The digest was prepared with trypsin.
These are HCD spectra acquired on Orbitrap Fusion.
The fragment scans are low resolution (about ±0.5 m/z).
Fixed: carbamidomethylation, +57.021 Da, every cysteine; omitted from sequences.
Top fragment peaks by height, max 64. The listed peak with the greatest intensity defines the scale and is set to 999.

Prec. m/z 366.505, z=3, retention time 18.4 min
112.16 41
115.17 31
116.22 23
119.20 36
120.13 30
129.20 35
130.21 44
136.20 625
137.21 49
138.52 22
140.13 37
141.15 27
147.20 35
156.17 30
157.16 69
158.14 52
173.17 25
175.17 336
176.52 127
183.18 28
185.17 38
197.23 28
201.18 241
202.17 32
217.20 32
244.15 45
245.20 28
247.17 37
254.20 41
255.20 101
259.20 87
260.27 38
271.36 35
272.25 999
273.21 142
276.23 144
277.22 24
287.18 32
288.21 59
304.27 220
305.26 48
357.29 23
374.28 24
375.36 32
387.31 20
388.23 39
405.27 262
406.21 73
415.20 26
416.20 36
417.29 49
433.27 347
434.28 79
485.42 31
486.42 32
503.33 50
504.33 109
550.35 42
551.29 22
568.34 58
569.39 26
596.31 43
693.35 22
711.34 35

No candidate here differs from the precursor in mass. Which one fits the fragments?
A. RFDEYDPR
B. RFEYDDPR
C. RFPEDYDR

Which one? B, RFEYDDPR. Looking at matched b and y ions, we get 7 for A, 9 for B and 4 for C.

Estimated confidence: 0.99
Matched peaks:
  175.17 y1
  272.25 y2
  387.31 y3
  304.27 b2
  433.27 b3
  596.31 b4
  711.34 b5
  255.20 y2-NH3
  129.20 a1
  276.23 a2
  136.20 Y immonium
  434.28 b3 M+1